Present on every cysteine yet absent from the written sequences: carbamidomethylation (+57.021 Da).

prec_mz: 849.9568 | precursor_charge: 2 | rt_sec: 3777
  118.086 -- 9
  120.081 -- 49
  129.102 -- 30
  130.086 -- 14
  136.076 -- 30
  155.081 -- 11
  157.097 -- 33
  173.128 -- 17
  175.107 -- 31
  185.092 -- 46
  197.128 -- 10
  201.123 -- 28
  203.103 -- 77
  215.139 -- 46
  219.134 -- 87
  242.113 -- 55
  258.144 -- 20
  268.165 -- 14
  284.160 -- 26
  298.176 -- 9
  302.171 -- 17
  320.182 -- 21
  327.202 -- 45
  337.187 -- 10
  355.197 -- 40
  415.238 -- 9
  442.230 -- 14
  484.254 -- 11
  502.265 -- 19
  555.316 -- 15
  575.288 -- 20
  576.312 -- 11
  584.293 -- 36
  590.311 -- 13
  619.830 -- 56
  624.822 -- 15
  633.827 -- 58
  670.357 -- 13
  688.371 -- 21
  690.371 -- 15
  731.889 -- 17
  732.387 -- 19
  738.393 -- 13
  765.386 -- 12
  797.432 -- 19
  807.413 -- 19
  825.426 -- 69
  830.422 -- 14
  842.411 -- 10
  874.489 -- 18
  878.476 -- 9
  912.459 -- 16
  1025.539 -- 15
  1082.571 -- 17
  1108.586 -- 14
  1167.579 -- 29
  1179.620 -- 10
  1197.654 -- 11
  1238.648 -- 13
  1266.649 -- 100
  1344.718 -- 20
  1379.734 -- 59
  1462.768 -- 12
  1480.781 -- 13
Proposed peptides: {"SPGLFSVHPSTGVITTV": "99%"}
Theoretical neutral mass: 1697.8988 Da
Intensity explained: 79%
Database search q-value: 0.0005
From protein: Desmocollin-3 (DSC3, Q14574)
Position in protein: 291-307
Taxon: Homo sapiens
Termini: one end was not made by the enzyme
Assignments:
y1+	118.086
imm. F	120.081
int PG	155.081
a2+	157.097
int TT-CO	175.107
b2+	185.092
int IT-H2O	197.128
y2-H2O+	201.123
int TT	203.103
int IT	215.139
y2+	219.134
b3+	242.113
int TGV	258.144
int PGL	268.165
y3-H2O+	302.171
y3+	320.182
a4+	327.202
b4-H2O+	337.187
b4+	355.197
int PSTGV	442.230
b5-H2O+	484.254
b5+	502.265
int PSTGVI	555.316
b12-H2O++	575.288
b12++	584.293
b13-H2O++	624.822
b13++	633.827
b7-H2O+	670.357
b7+	688.371
b14++	690.371
b15-H2O++	731.889
b15-H2O++ 13C	732.387
y16-H2O++	797.432
b8-H2O+	807.413
b8+	825.426
y9+	874.489
b12+	1167.579
y12+	1197.654
a13+	1238.648
b13+	1266.649
y13+	1344.718
b14+	1379.734
b15-H2O+	1462.768
b15+	1480.781

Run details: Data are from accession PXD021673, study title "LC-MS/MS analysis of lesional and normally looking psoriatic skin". The sample was obtained from Homo sapiens. Protein digestion was performed with trypsin. The fragmentation method was HCD, and the measurements were made on Q Exactive.